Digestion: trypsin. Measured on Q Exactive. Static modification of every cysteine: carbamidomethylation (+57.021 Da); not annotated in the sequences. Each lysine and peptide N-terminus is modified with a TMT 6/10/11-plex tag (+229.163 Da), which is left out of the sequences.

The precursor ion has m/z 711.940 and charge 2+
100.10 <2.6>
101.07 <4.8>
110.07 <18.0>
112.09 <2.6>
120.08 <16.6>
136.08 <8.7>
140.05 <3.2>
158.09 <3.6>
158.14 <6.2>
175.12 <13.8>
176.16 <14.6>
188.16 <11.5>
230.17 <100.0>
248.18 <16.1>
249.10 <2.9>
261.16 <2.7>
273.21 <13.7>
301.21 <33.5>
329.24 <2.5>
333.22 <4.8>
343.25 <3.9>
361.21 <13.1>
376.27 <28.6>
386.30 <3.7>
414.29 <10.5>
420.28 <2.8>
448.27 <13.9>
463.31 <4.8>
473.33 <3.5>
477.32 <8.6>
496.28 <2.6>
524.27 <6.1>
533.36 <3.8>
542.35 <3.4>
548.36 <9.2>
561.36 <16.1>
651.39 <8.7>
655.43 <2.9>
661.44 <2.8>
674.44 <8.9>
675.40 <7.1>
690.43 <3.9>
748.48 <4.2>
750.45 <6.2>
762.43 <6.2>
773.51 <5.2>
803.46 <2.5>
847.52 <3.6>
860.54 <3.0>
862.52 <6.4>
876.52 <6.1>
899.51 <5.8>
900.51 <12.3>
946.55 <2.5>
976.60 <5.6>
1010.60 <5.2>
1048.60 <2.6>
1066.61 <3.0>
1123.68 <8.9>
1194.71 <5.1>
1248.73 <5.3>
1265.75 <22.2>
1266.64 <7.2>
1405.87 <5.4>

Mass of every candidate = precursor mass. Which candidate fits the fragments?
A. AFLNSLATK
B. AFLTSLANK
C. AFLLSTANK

A fits best.

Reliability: 0.99
Peak identities: 120.08 = imm(F); 230.17 = intact tag; 273.21 = a1; 301.21 = b1; 376.27 = y1; 420.28 = a2; 448.27 = b2; 477.32 = y2; 533.36 = a3; 548.36 = y3; 561.36 = b3; 661.44 = y4; 675.40 = b4; 748.48 = y5; 762.43 = b5; 862.52 = y6; 946.55 = b7